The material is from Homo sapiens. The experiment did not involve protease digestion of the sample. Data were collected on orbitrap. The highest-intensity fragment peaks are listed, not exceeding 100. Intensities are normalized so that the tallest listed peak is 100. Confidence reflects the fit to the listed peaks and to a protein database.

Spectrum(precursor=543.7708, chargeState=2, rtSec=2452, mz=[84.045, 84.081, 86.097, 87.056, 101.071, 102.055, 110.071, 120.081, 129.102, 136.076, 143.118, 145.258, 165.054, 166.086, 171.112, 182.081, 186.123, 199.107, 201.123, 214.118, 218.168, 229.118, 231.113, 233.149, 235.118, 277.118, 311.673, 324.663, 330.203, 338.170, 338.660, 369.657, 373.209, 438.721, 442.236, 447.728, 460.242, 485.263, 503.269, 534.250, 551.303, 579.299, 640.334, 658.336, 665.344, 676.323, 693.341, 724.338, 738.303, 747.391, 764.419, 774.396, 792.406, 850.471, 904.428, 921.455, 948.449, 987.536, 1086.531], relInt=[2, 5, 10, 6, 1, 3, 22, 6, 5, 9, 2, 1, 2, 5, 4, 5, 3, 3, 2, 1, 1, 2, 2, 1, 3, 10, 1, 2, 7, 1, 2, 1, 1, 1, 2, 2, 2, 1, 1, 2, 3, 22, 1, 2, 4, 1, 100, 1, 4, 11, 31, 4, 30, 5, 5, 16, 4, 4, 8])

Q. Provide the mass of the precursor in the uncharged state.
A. Taking the proton mass 1.00728 off the m/z and then multiplying by 2 gives 1085.527 Da.

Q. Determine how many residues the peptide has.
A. Peptide length = 9 residues.

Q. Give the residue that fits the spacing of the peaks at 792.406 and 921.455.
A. The spacing comes out at 129.049. That corresponds to glutamate (E), residue mass 129.043.

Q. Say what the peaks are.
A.
166.086,y1 +F
171.112,b2 +AV
442.236,b4 +RD
579.299,b5 +H
693.341,b6 +N
792.406,b7 +V
921.455,b8 +E
277.118,y2-H2O
338.170,b6-H2O²⁺
338.660,b6-NH3²⁺
774.396,b7-H2O
904.428,b8-NH3
143.118,a2
551.303,a5
665.344,a6
764.419,a7
1086.531,precursor
186.123,internal NV-CO
201.123,internal VE-CO
214.118,internal NV
229.118,internal VE
84.045,E-H2O immonium
87.056,N immonium
102.055,E immonium
110.071,H immonium
120.081,F immonium

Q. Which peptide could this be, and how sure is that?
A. AVRDHNVEF (confidence 99%)

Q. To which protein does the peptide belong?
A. Large ribosomal subunit protein uL22m (MRPL22, Q9NWU5), residues 122 to 130.

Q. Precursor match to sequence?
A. The calculated value is m/z 543.7700, and the resulting error is +1.5 ppm.

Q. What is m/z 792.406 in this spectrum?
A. At m/z 792.406: b7, corresponding to the first 7 residues (AVRDHNV), charge 1+.

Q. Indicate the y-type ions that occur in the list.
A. y1.